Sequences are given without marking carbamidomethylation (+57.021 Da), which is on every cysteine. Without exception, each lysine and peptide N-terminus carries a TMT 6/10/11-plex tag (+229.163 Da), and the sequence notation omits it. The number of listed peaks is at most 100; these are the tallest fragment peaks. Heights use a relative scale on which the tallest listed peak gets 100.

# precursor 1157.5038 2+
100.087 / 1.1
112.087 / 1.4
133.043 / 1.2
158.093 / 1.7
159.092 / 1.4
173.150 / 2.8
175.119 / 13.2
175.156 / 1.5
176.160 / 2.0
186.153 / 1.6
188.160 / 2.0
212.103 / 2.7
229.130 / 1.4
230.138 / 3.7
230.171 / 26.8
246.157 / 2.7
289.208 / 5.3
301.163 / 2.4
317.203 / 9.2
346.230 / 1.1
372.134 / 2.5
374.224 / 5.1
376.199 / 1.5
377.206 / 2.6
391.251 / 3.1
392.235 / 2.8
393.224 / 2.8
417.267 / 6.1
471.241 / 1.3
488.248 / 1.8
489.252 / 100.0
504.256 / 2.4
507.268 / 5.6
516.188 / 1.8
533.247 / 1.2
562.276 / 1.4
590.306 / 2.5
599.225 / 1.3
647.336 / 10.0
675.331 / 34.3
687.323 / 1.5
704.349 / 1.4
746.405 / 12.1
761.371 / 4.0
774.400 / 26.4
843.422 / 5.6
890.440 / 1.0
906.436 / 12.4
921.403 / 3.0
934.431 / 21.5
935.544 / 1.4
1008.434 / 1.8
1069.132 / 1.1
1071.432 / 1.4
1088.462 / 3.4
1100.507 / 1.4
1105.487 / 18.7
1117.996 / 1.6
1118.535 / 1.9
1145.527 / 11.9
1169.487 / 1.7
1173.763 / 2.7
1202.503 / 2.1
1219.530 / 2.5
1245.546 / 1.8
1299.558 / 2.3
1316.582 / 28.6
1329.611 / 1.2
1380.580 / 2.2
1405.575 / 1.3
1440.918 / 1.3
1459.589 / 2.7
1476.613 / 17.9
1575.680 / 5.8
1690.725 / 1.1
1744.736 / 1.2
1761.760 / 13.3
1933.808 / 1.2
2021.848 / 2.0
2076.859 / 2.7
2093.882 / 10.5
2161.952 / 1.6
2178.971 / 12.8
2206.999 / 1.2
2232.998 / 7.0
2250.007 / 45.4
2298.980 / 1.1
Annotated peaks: imm. R-NH3 112.087, imm. C(cam) 133.043, y1-NH3+ 158.093, imm. W 159.092, y1+ 175.119, internal-PN 212.103, y2-NH3+ 229.130, whole tag 230.171, y2+ 246.157, a1+ 289.208, b1+ 317.203, a2+ 346.230, internal-CPN 372.134, b2+ 374.224, y3-NH3+ 376.199, y3+ 393.224, b3-H2O+ 471.241, b3+ 489.252, y4+ 507.268, internal-PSCGN 516.188, y5-CH4SO+ 590.306, a4+ 647.336, b4+ 675.331, y6-CH4SO+ 704.349, a5+ 746.405, y7-CH4SO+ 761.371, b5+ 774.400, a6+ 906.436, y8-CH4SO+ 921.403, b6+ 934.431, y9-CH4SO+ 1008.434, y10-CH4SO+ 1105.487, b8+ 1145.527, y10+ 1169.487, y11-CH4SO+ 1219.530, y12-CH4SO+ 1316.582, b10+ 1329.611, y12+ 1380.580, y13-CH4SO+ 1476.613, y14-CH4SO+ 1575.680, y15-CH4SO+ 1761.760, y17-CH4SO+ 1933.808
Possible peptides:
  SGDWVCPNPSCGNM[Oxidation]NFAR, near certain
Mods: oxidation on M14 | Chemical formula: C93[13C]4H145N28[15N]O31S3 | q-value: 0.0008 | Source protein: TATA-binding protein-associated factor 2N (TAF15, Q92804) | Protein positions: 355-372 | Order not fixed by the main ion series: P7-N8, P9-S10, C11-M14

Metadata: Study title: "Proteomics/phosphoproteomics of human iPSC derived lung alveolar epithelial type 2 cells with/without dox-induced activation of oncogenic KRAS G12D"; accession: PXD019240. The biological material was derived from Homo sapiens. Conditions of this sample: strain: iPSC line with NKX2-1 GFP and SFTPC tdTomato reporters; material: iPSC-derived alveolar epithelial type 2 cells; genotype: doxycycline-inducible KRAS G12D in AAVS1; extract: whole proteome; tmt mix: doxycycline vs vehicle. Proteins were subjected to digestion with trypsin. The mass spectrometer was Q Exactive HF-X. Processing: isotope clusters collapsed and converted to charge 1; other peaks left as measured.